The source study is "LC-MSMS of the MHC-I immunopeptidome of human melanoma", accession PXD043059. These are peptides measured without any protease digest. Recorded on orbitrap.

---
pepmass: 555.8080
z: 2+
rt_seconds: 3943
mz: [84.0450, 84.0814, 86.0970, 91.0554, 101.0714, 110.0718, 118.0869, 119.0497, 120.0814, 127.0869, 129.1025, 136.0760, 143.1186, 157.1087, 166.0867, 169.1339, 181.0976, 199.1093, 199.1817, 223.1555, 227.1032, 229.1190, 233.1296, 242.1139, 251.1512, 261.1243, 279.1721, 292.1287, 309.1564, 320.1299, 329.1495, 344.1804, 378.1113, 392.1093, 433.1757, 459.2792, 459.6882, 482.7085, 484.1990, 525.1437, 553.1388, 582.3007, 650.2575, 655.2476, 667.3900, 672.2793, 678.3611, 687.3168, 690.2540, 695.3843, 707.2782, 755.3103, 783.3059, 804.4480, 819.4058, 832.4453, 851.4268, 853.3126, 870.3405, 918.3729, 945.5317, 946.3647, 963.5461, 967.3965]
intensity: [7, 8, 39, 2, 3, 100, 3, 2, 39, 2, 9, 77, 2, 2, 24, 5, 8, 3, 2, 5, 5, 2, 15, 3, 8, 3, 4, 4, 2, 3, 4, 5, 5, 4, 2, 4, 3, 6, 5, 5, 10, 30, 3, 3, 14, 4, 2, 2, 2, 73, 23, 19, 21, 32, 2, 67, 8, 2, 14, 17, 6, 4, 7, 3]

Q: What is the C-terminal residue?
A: Phenylalanine [F].

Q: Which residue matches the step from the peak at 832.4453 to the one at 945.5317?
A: The spacing of 113.0864 matches leucine or isoleucine (L/I), whose residue mass is 113.0841.

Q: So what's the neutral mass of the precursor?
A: Take the m/z, subtract 1.00728, multiply what remains by 2, and you get 1109.601 Da.

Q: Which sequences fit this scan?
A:
  RQPAELHLF, 0.98

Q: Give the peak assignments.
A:
E-H2O immonium	84.0450
L/I immonium	86.0970
Q immonium	101.0714
H immonium	110.0718
F immonium	120.0814
y1	166.0867
int. LH-CO	223.1555
int. LH	251.1512
y2	279.1721
b5	582.3007
a6	667.3900
b6-NH3	678.3611
b6	695.3843
a7	804.4480
b7	832.4453
b8	945.5317